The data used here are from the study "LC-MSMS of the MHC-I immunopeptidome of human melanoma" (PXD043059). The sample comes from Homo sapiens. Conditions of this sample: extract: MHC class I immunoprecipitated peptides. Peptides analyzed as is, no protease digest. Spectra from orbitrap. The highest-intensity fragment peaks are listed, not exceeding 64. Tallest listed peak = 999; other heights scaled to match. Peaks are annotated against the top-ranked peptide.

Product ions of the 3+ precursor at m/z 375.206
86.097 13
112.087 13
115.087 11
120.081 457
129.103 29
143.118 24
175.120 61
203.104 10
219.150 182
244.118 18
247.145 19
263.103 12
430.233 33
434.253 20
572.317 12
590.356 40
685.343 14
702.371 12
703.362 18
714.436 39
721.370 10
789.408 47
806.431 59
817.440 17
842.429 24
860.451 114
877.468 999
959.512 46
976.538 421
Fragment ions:
m/z 175.120: y1
m/z 434.253: y3
m/z 590.356: y4
m/z 806.431: y6
m/z 877.468: y7
m/z 976.538: y8
m/z 247.145: b2
m/z 702.371: y5-17
m/z 789.408: y6-17
m/z 430.233: y7-18^2
m/z 959.512: y8-17
m/z 219.150: a2
m/z 112.087: immonium R-17
m/z 120.081: immonium F
Rank 1: FVASERKMR (very high, 99%)
PTMs: none
Molecular formula: C48H82N16O13S
Organism: Homo sapiens
Observed mass: 1122.596 Da
Residues the ladder does not order: S4-E5, K7-M8